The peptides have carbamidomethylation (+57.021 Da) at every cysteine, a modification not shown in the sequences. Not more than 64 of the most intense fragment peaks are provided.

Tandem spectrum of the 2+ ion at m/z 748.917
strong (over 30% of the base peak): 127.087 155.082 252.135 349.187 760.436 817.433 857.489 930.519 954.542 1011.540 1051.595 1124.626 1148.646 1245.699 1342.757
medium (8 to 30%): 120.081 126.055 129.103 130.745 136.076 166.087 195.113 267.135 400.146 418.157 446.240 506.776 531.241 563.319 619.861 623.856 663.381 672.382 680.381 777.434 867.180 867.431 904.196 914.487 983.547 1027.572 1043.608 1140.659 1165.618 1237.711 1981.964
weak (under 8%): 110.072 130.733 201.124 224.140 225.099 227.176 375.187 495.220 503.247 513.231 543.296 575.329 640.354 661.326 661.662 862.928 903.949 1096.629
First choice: GPPPPPPPPPPHLLS (99%)
PTMs: none | Theoretical neutral mass: 1495.8187 Da | Bonds covered: 9 of 14 | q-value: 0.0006 | Species: Homo sapiens | Observed mass: 1495.819 Da
Ions assigned:
immonium H	110.072
a2	127.087
b2	155.082
int. PP	195.113
y2-18	201.124
a3	224.140
int. LL	227.176
b3	252.135
b4	349.187
b5	446.240
b6	543.296
y6	663.381
y7	760.436
y8	857.489
y9	954.542
y10	1051.595
y11	1148.646
b12	1165.618
y12	1245.699
y13	1342.757

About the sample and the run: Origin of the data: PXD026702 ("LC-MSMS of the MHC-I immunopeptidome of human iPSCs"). Taxonomy: Homo sapiens. Protease: none. Acquisition instrument: Q Exactive HF.